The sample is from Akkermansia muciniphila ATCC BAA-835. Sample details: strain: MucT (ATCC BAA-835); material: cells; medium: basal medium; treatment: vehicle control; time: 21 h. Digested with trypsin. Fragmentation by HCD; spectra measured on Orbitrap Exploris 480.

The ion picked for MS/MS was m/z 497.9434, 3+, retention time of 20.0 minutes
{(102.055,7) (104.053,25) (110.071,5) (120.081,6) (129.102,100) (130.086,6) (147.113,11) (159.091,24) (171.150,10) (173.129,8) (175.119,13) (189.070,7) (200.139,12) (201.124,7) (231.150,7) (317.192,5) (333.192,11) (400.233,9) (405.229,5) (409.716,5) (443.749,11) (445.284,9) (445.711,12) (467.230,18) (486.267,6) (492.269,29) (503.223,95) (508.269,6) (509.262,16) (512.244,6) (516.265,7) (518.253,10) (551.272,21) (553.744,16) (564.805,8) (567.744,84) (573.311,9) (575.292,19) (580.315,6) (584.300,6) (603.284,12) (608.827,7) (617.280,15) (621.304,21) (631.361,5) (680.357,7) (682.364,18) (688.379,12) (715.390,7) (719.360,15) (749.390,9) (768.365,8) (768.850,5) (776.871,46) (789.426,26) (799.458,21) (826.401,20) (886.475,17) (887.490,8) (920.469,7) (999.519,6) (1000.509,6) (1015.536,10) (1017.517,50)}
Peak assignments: y1 +K at 147.113 | y2 +W at 333.192 | y4 +NQ at 575.292 | y5 +L at 688.379 | y6 +T at 789.426 | y7 +M at 920.469 | y8 +P at 1017.517 | y8^2+ at 509.262 | y9^2+ +K at 573.311 | y10^2+ +A at 608.827 | y11^2+ +F at 682.364 | b10^2+ at 580.315 | y1-H2O at 129.102 | y1-NH3 at 130.086 | parent-NH3^3+ at 492.269 | imm M at 104.053 | imm F at 120.081 | imm W at 159.091
Top hit: KFAKPMTLNQWK, probability 99%
PTMs: none; Elemental formula: C70H110N18O16S; Calculated monoisotopic mass: 1490.8068 Da; Precursor mass error: +1.1 ppm; Cleavages seen: 10 of 11; Measured neutral mass: 1490.808 Da